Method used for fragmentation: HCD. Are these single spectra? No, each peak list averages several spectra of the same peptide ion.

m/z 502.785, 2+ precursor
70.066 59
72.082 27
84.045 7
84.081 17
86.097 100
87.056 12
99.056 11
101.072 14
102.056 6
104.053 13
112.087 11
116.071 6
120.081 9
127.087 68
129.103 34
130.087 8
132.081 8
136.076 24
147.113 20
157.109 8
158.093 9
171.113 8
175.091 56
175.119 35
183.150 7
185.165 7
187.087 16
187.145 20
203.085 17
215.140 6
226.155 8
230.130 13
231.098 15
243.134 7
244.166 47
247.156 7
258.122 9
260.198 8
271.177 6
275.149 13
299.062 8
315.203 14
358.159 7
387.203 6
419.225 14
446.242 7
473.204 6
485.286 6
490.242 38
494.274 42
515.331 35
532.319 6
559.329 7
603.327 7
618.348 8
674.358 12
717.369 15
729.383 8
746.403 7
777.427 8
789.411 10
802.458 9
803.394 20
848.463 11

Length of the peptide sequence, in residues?
It contains 8 residues.

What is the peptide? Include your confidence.
* RAFDLNLR, probability 0.99

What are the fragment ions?
immonium L/I 86.10, prec-NH3++ 494.27, b4 490.24, y4 515.33, y1 175.12, b6 717.37, immonium N 87.06, y7 848.46, immonium R-NH3 112.09, immonium F 120.08, y1-NH3 158.09, y1-H2O 157.11, y6 777.43, b5 603.33, y2-NH3 271.18

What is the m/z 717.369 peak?
m/z: 717.369 | Ion: b6 | Description: the first 6 residues (RAFDLN), charge 1+

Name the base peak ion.
Peak m/z 86.097 -> immonium L/I: the immonium ion of leucine or isoleucine.

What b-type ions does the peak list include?
b4, b5 and b6.